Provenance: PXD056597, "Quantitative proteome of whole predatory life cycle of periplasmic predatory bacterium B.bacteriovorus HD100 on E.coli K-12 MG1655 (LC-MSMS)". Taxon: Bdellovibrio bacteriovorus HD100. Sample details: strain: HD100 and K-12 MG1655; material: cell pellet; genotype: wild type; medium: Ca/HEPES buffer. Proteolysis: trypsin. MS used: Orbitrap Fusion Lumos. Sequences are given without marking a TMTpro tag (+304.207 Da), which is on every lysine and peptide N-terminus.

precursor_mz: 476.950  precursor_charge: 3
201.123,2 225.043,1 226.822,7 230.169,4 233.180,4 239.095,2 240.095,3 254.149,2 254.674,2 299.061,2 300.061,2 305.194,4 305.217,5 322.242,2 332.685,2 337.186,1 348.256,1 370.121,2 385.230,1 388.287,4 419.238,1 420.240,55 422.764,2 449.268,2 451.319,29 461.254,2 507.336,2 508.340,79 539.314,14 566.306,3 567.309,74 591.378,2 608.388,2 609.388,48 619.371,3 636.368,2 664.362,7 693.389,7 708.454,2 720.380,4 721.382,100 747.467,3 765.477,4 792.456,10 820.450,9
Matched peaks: VT internal (201.123), PGV internal (254.149), y2 2+ (254.674), y3 2+ (305.194), tag ion (305.217), b1 (420.240), y6-H2O 2+ (422.764), y1 (451.319), y2 (508.340), a2 (539.314), b2 (567.309), y3-H2O (591.378), y3 (609.388), a3 (636.368), b3 (664.362), a4 (693.389), y4 (708.454), b4 (721.382), y5-H2O (747.467), y5 (765.477), a5 (792.456), b5 (820.450)
Proposed peptide: DFPGVTGK (very high, 99%)
Monoisotopic mass: 1427.8270 Da
Source protein: Branched-chain amino acid ABC transporter, amino acid-binding protein (Bd3385, Q6MHZ9)
Residues: 335-342
Observed mass: 1427.828 Da
Order not fixed by the main ion series: none